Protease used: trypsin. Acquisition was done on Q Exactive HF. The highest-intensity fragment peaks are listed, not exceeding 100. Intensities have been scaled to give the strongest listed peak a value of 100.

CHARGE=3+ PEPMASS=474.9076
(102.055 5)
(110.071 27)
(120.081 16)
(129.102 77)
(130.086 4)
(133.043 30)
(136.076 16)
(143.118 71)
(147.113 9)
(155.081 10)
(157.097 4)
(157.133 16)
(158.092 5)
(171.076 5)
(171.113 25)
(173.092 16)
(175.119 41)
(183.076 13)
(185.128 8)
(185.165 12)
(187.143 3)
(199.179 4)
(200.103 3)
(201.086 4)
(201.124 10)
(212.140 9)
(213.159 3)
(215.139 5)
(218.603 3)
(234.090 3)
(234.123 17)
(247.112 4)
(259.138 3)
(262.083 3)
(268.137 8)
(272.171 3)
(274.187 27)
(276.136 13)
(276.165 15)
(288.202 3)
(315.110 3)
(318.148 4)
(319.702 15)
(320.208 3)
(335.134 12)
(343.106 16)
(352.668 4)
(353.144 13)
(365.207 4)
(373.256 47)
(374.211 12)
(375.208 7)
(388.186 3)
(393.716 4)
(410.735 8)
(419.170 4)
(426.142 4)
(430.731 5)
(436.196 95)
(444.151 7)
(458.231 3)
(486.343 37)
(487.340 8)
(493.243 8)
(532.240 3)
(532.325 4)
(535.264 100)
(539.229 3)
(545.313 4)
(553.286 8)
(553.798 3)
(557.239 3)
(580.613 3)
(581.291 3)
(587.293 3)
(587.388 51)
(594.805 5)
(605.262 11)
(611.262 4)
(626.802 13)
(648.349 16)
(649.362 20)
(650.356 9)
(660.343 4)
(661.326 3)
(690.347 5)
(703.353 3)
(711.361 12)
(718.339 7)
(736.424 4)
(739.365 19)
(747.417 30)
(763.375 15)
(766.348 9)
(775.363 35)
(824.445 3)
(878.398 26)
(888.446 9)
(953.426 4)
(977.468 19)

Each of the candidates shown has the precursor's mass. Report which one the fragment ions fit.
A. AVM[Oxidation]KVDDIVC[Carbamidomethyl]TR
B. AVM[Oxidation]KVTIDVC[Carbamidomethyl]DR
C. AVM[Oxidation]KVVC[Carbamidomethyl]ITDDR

The answer is AVM[Oxidation]KVDDIVC[Carbamidomethyl]TR, option A.

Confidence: 0.99
Interpreted peaks: imm. C(cam) = 133.043, a(2) = 143.118, y(1)-NH3 = 158.092, b(2) = 171.113, y(1) = 175.119, y(3)^2+ = 218.603, y(2)-NH3 = 259.138, y(4)^2+ = 268.137, y(2) = 276.165, b(3) = 318.148, internal-VM[Oxidation]K = 375.208, b(7)^2+ = 388.186, y(3)-NH3 = 419.170, y(3) = 436.196, y(4) = 535.264, b(5) = 545.313, y(9)^2+ = 553.286, y(10)-CH4SO^2+ = 594.805, y(10)^2+ = 626.802, y(5) = 648.349, b(6) = 660.343, y(6) = 763.375, b(7) = 775.363, b(8)-CH4SO = 824.445, y(7) = 878.398, b(8) = 888.446, y(8) = 977.468
Further peaks fit a co-eluting peptide: EAC[Carbamidomethyl]TLVVR, 2+, precursor 474.25. Ions: b(2) = 201.086, y(2) = 274.187, y(3) = 373.256, y(4) = 486.343, y(5) = 587.388, y(6) = 747.417